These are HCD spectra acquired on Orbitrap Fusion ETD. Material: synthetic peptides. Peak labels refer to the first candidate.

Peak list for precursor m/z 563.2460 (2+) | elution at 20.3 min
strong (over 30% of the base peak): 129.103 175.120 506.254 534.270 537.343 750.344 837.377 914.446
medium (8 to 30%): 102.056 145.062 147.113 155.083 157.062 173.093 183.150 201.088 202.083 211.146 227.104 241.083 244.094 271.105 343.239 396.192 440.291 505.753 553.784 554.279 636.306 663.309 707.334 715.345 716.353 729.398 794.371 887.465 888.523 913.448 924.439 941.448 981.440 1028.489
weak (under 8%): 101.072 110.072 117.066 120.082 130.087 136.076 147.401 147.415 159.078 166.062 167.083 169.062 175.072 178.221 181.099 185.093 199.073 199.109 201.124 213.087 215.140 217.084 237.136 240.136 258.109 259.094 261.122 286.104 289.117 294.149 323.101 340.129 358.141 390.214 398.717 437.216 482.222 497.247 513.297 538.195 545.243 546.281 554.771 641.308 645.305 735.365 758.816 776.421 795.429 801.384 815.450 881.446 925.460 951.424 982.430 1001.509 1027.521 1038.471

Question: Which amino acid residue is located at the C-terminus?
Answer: R, arginine.

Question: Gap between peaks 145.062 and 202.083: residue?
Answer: gap=57.021; residue=glycine (G); residue mass=57.021

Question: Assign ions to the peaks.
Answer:
m/z 175.120: y1 +R
m/z 437.216: y3 +FD
m/z 534.270: y4 +P
m/z 663.309: y5 +E
m/z 750.344: y6 +S
m/z 837.377: y7 +S
m/z 981.440: y9 +GS
m/z 1038.471: y10 +G
m/z 145.062: b2 +SG
m/z 202.083: b3 +G
m/z 289.117: b4 +S
m/z 645.305: y5-H2O
m/z 482.222: y9-H2O²⁺
m/z 271.105: b4-H2O
m/z 358.141: b5-H2O
m/z 117.066: a2
m/z 261.122: a4
m/z 102.056: immonium E
m/z 120.082: immonium F
m/z 982.430: y9+i

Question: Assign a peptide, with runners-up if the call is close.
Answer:
1. SGGSSSEPFDR 99%